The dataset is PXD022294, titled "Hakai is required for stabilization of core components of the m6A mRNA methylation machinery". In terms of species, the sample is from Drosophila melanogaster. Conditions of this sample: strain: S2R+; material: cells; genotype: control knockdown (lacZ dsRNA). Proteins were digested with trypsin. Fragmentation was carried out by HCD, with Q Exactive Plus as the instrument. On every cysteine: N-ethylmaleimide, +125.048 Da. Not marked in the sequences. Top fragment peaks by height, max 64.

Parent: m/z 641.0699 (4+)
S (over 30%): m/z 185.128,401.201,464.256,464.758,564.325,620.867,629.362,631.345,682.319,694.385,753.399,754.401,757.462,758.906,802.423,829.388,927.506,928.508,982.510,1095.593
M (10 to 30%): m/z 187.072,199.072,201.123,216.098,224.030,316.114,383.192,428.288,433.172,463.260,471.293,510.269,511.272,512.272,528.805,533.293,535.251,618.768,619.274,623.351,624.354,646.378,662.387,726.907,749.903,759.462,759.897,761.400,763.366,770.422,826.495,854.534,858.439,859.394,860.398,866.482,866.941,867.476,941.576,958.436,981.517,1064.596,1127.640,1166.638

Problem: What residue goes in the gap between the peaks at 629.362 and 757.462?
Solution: The gap is 128.100, which matches lysine (K), residue mass 128.095.

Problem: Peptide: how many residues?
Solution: It has 24 residues.

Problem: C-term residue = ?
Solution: It is lysine (K).

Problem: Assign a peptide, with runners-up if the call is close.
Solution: GGYKEFFESEM[Oxidation]IADALKGGSPALK
Posterior probability: 99%

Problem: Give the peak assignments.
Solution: 428.29 y4 | 629.36 y7 +GGS | 757.46 y8 +K | 941.58 y10 +AL | 471.29 y10^2 | 528.81 y11^2 +D | 1127.64 y12 +A | 564.33 y12^2 | 620.87 y13^2 +I | 694.39 y14^2 +M[Oxidation] | 463.26 y14^3 | 758.91 y15^2 +E | 802.42 y16^2 +S | 866.94 y17^2 +E | 535.25 b5 | 682.32 b6 +F | 829.39 b7 +F | 958.44 b8 +E | 662.39 y14-64^2 | 726.91 y15-64^2 | 749.90 y15-18^2 | 770.42 y16-64^2

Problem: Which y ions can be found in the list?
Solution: y4, y7, y8, y10, y11, y12, y13, y14, y15, y16 and y17.